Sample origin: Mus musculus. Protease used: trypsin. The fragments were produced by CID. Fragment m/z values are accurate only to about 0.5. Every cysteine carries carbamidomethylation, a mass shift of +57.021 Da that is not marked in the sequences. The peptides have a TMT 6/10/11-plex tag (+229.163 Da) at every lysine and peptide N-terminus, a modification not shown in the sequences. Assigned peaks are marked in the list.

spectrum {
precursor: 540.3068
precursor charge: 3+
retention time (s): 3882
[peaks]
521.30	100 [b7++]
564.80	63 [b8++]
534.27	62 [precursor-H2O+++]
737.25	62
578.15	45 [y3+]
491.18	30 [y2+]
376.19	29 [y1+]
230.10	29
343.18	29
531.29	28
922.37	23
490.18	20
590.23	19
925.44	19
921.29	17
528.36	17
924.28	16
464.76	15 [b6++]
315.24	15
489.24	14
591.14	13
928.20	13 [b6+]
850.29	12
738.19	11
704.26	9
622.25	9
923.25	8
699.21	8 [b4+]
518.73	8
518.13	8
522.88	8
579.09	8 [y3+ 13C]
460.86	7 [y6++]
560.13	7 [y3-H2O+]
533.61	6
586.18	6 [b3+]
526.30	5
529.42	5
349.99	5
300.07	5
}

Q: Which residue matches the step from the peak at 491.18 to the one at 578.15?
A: A gap of 86.97 fits serine (S), residue mass 87.03.

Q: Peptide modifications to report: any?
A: No, none.

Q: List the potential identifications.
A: ENIINDLSDK (confident, 99%)

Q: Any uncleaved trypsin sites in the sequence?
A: There are none.

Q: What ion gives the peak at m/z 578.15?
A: m/z 578.15 represents y3+, namely the last 3 residues (SDK), charge 1+.

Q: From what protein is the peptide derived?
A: RB1-inducible coiled-coil protein 1 (Rb1cc1, Q9ESK9), residues 1340 to 1349.

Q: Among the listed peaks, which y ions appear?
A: y1, y2, y3 and y6.